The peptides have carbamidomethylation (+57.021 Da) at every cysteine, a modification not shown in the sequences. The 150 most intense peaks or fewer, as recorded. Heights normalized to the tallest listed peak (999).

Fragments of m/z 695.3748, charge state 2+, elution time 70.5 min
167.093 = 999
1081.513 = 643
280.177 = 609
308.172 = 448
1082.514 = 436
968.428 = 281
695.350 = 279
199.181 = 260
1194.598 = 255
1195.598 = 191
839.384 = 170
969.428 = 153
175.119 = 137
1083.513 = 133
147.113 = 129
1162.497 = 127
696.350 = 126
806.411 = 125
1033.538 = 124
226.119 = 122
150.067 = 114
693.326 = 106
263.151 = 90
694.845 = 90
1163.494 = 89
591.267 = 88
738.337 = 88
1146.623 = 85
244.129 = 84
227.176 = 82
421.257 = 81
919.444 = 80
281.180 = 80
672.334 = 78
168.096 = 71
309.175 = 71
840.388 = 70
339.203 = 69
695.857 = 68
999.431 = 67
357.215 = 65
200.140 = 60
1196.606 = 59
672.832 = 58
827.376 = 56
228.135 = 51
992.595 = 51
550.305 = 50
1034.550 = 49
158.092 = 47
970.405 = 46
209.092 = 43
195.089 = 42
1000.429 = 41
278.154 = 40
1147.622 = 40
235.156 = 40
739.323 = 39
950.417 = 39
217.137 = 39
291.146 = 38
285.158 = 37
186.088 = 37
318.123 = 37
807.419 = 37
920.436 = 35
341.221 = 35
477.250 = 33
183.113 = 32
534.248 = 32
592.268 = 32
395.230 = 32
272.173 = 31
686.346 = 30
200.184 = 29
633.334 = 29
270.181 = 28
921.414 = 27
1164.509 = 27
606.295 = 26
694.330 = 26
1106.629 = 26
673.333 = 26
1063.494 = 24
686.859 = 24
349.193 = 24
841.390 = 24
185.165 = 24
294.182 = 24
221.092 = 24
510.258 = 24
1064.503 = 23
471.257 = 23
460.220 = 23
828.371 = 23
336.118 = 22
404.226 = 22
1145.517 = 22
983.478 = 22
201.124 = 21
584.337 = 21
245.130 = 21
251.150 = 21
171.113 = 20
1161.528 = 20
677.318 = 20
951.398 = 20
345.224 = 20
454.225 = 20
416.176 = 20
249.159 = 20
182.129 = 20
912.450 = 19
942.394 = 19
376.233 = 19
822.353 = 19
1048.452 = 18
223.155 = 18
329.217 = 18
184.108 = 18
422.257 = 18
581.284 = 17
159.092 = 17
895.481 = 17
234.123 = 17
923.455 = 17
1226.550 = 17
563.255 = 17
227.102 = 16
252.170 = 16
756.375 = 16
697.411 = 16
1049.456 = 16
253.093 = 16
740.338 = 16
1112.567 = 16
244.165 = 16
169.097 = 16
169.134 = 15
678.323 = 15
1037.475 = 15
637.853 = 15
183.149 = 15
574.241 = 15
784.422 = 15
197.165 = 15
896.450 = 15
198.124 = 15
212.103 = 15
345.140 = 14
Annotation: 147.113 = y1, 226.119 = b2-H2O, 227.102 = b2-NH3, 244.129 = b2, 245.130 = b2 isotope, 278.154 = y2, 329.217 = a3, 339.203 = b3-H2O, 349.193 = y3, 357.215 = b3, 454.225 = b4-NH3, 460.220 = y4-NH3, 471.257 = b4, 477.250 = y4, 584.337 = b5, 606.295 = y5, 686.859 = precursor-NH3++, 693.326 = y6, 694.330 = y6 isotope, 806.411 = y7, 807.419 = y7 isotope, 895.481 = b8-H2O, 1033.538 = y9, 1034.550 = y9 isotope, 1146.623 = y10, 1147.622 = y10 isotope
Call: DKLNLLSEQAMK
Reliability: 99%
Elemental formula: C59H104N16O20S; Calculated monoisotopic mass: 1388.7334 Da; Precursor error: +1.2 ppm; Share of listed intensity explained: 13%; Species: Bombyx mori

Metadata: The sample derives from Bombyx mori. Sample conditions: material: whole animal; time: egg, freshly laid (white); stage: egg. Digested with trypsin. Note that the data were acquired on Orbitrap Exploris 480 with HCD fragmentation.